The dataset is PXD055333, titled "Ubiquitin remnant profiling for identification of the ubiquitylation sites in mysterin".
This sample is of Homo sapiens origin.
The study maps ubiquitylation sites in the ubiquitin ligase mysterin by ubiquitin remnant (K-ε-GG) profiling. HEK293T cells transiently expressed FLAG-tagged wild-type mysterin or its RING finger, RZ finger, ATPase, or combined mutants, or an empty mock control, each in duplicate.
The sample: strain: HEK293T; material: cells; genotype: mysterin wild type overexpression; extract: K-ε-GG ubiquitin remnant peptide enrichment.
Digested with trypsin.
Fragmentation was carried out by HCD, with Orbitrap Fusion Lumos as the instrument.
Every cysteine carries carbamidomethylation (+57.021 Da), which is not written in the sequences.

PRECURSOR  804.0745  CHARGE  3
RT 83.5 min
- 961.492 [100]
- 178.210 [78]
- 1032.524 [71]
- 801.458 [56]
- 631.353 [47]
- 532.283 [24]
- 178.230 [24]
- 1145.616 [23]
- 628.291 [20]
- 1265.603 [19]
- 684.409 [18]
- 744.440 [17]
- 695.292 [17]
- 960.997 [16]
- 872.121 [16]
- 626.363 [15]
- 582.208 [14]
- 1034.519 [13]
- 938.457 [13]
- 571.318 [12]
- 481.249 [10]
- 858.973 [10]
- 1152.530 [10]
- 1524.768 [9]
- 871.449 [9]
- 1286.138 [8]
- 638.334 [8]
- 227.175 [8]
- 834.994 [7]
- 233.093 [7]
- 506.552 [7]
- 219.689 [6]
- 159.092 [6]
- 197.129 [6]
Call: SSEDYIK[GG]SGALLACGIVNSGVR 0.90
Modified residues: a diglycine remnant of ubiquitin on K7
Molecular formula: C101H168N30O36S
Error: +2.4 ppm
Matched intensity: 57%
Neutral mass: 2409.202 Da
Termini: one end was not made by the enzyme
Order not shown by the fragments: S1-Y5, K7-A10, N18-R22
Peaks accounted for:
227.175 → int LL
481.249 → y9²⁺
532.283 → y5
582.208 → b5
631.353 → y6
695.292 → b6
744.440 → y7
801.458 → y8
961.492 → y9
1032.524 → y10
1145.616 → y11
1152.530 → b10
1265.603 → b11